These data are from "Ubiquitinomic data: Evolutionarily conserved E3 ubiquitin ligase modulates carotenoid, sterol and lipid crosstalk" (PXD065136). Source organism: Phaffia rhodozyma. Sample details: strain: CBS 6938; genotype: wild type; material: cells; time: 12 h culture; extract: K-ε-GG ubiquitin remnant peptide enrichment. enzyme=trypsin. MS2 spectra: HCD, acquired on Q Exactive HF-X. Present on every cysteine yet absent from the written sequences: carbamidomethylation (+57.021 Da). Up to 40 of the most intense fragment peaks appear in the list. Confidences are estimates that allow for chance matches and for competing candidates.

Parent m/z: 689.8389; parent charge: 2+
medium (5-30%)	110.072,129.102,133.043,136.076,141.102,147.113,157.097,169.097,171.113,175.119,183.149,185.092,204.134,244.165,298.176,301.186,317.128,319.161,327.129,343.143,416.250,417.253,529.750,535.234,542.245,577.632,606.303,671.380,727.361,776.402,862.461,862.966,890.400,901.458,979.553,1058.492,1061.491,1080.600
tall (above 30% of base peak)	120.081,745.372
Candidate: LGFCGVPITDN[Deamidated]GK [very strong, 99%]
PTMs: deamidation on N11 | Monoisotopic mass: 1377.6599 Da | Explained intensity: 46% | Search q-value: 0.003 | Species: Phaffia rhodozyma
Fragment ions:
y1 147.113
y2 204.134
y3 319.161
y7 745.372
y9 901.458
y10 1061.491
b2 171.113
b5 535.234
y1-H2O 129.102
y7-H2O 727.361
internal-CGV 317.128
internal-PITDN[Deamidated] 542.245
immonium F 120.081
immonium C(cam) 133.043